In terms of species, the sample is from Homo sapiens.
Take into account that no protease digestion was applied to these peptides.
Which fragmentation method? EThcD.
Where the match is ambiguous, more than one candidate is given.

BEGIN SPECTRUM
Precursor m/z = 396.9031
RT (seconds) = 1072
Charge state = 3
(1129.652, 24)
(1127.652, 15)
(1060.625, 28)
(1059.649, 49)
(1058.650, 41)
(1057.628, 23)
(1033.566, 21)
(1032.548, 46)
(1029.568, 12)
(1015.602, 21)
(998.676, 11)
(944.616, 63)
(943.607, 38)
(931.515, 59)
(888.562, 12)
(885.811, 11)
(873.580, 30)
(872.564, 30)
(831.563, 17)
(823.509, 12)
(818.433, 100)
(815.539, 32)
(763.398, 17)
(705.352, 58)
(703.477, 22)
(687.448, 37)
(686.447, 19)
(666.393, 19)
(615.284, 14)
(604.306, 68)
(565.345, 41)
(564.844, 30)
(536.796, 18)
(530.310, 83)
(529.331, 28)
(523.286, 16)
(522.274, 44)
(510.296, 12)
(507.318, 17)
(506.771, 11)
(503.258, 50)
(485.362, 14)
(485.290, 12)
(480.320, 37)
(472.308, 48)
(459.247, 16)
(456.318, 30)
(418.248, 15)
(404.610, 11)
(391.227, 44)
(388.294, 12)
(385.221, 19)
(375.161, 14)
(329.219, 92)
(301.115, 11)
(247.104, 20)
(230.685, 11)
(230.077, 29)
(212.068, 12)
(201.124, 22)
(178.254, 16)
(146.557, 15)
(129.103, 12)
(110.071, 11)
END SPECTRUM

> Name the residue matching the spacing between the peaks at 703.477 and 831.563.
They sit 128.086 apart, and that matches lysine (K) (residue mass 128.095).

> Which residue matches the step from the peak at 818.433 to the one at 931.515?
A gap of 113.082 fits leucine or isoleucine (L/I), residue mass 113.084.

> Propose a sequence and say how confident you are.
- DNAGKTTILKK	secure

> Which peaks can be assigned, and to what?
c8 818.433, c10 2+ 530.310, c6 604.306, z9+H 944.616, c9 931.515, c7 705.352, c5 503.258, z10+H isotope 1059.649, z9 2+ 472.308, precursor-NH3 3+ 391.227, z10+H 1058.650, z9 943.607, z6 687.448, y9 2+ 480.320, z7 815.539, TILK internal 456.318, z8 872.564, z8+H 873.580, b2 230.077, z10 2+ 529.331, z10 1057.628, y6 703.477, c2 247.104, y6-NH3 686.447, y7 831.563, z4 485.362, c4 375.161, y3 388.294, y1-H2O 129.103, b2-H2O 212.068, b3 301.115